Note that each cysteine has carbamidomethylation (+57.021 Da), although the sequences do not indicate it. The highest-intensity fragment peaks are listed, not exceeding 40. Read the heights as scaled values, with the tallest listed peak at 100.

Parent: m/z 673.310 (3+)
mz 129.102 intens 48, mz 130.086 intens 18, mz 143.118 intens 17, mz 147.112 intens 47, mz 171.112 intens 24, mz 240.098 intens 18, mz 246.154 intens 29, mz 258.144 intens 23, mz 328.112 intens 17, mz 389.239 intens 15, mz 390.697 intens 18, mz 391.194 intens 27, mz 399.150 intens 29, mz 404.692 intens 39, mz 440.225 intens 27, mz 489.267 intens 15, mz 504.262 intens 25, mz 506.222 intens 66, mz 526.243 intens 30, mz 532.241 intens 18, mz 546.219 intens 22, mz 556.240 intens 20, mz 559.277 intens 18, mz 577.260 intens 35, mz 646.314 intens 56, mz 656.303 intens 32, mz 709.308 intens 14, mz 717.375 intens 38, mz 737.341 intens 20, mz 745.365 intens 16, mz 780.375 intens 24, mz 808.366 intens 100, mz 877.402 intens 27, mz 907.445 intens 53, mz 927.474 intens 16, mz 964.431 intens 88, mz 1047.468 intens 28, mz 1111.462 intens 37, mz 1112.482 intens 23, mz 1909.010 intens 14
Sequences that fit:
1. VAM[+15.9949]AHPNAVM[+15.9949]SCNVDLEK, 0.99
Molecular formula: C82H136N24O29S3
Calculated mass: 2016.9067 Da
Cleavages seen: 11 of 17
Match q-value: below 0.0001
Protein match: Probable coatomer subunit gamma (copg-1, Q22498)
Annotation: 129.10 (y_1-H2O+) | 130.09 (y_1-NH3+) | 143.12 (a_2+) | 147.11 (y_1+) | 171.11 (b_2+) | 258.14 (y_2-H2O+) | 389.24 (y_3+) | 404.69 (b_8++) | 504.26 (y_4+) | 526.24 (b_5+) | 556.24 (y_9++) | 717.38 (y_6+) | 737.34 (b_7+) | 780.38 (a_8+) | 808.37 (b_8+) | 877.40 (y_7+) | 907.45 (b_9+) | 964.43 (y_8+) | 1047.47 (y_9-CH4SO+) | 1111.46 (y_9+)

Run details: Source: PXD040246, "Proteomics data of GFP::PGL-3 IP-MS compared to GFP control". The sample was sourced from Caenorhabditis elegans. Sample details: material: embryos; treatment: heat stress (26 °C); extract: GFP-Trap immunoprecipitation. The protein sample was treated with trypsin for digestion. The spectra come from Orbitrap Exploris 480, and fragmentation was by HCD.